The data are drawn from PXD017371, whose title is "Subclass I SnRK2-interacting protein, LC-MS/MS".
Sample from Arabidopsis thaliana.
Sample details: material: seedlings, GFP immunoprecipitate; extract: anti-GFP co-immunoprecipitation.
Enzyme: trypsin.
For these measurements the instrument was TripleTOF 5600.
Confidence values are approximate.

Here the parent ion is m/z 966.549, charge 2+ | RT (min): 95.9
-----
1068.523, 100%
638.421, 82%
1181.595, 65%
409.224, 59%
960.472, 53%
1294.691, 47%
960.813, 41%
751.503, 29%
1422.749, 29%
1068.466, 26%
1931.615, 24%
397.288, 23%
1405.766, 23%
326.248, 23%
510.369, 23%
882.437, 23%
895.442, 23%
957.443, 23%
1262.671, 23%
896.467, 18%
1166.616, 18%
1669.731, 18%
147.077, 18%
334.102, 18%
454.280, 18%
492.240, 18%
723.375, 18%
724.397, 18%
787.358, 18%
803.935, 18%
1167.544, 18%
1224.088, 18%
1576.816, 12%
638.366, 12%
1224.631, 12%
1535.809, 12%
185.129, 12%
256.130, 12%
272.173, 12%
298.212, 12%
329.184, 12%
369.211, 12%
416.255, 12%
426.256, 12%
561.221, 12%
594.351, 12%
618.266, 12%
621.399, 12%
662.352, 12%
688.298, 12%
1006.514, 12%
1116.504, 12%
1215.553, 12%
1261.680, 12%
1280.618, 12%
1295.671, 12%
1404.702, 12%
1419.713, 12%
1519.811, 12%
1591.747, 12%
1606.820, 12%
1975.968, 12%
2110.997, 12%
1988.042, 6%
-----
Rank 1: IVLALQILGEEDTKHPR [99%]
Chemical formula: C86H146N24O26 | Calculated mass: 1931.0840 Da | Explained intensity: 45% | Precursor neutral mass: 1931.083 Da
Peak assignments:
- 272.173: y2 +PR
- 409.224: y3 +H
- 638.366: y5 +TK
- 882.437: y7 +ED
- 1068.523: y9 +GE
- 1181.595: y10 +L
- 1294.691: y11 +I
- 1422.749: y12 +Q
- 1535.809: y13 +L
- 803.935: y14 2+ +A
- 326.248: b3 +IVL
- 397.288: b4 +A
- 510.369: b5 +L
- 638.421: b6 +Q
- 751.503: b7 +I
- 1404.702: y12-H2O
- 621.399: b6-NH3
- 185.129: LA internal
- 298.212: LAL internal